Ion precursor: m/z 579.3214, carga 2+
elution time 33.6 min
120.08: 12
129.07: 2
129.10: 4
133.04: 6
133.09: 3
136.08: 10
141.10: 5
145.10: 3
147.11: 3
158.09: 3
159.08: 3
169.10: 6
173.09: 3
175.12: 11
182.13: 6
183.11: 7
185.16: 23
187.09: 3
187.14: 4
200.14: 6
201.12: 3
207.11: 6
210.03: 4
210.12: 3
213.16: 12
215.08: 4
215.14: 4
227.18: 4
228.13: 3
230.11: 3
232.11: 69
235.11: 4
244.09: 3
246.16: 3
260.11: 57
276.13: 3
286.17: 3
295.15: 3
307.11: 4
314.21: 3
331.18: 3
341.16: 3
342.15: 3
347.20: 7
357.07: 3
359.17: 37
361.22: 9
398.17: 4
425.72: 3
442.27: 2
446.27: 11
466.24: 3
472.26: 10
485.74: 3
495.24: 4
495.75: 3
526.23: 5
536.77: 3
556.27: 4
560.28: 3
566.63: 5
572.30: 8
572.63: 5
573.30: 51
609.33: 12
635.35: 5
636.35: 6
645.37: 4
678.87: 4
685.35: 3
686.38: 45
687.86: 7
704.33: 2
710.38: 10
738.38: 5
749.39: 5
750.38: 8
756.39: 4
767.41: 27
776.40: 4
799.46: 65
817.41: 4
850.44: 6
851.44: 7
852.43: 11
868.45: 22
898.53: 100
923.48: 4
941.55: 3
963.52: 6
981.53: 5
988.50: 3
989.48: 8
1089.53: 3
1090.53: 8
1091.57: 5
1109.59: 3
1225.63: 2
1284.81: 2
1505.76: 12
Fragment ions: {"y1 +R": 175.12, "y3 +SV": 361.22, "y5 +PD": 573.30, "y6 +L": 686.38, "y7 +I": 799.46, "y8 +V": 898.53, "b2 +C(+57.02)V": 260.11, "b3 +V": 359.17, "b4 +I": 472.26, "y1-NH3": 158.09, "y5-NH3": 556.27, "b3-H2O": 341.16, "a1": 133.04, "a2": 232.11, "a3": 331.18, "internal-VI-CO": 185.16, "internal-VI": 213.16, "internal-IL": 227.18}
First choice: C(+57.02)VVILPDSVR (0.99)
Modified residues: carbamidomethylation on C1
Elemental formula: C50H88N14O15S
Theoretical neutral mass: 1156.6274 Da
Mass error: +0.7 ppm
Intensity explained: 54%
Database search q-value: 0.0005
Neutral mass: 1156.628 Da
Residues the ladder does not order: C1-V2, P6-D7, S8-V9

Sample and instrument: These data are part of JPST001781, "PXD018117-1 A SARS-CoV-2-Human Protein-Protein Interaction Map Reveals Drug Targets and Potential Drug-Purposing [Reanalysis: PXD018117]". Tagged SARS-CoV-2 proteins expressed in human cells, affinity purified with interacting host proteins, digested and analysed by LC-MS/MS on a Q Exactive Plus; results processed with MaxQuant. The proteins were cleaved with trypsin. Instrument: Q Exactive Plus.